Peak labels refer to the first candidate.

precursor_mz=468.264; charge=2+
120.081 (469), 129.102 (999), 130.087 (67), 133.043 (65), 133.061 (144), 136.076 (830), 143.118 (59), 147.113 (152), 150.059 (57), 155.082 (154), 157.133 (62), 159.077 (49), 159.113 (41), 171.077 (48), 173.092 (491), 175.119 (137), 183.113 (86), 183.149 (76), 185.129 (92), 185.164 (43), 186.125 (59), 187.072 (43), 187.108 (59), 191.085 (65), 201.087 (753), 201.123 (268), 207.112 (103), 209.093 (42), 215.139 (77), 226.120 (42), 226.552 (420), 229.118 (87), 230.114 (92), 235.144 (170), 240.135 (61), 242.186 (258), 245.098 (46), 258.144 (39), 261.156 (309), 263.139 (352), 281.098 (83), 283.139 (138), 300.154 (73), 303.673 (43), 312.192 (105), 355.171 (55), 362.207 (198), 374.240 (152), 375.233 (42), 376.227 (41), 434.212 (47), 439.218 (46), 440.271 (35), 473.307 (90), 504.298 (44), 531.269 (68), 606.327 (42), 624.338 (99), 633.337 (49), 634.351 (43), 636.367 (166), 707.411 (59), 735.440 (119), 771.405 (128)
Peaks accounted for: 133.061 is y1, 136.076 is imm. Y, 173.092 is a2, 201.087 is b2, 261.156 is y2, 300.154 is b3, 362.207 is internal VYV, 374.240 is y3, 473.307 is y4, 636.367 is y5, 735.440 is y6
Sequences that fit:
1. AEVYVLKN, probability 0.99
Chemical formula: C43H70N10O13; Cleavage: one end was not made by the enzyme

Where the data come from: Taxon: Fervidobacterium pennivorans DSM 9078. Recorded for this sample: strain: DSM 9078; genome: CP003260. Digestion of the proteins employed trypsin. Instrument used: Orbitrap Exploris 480.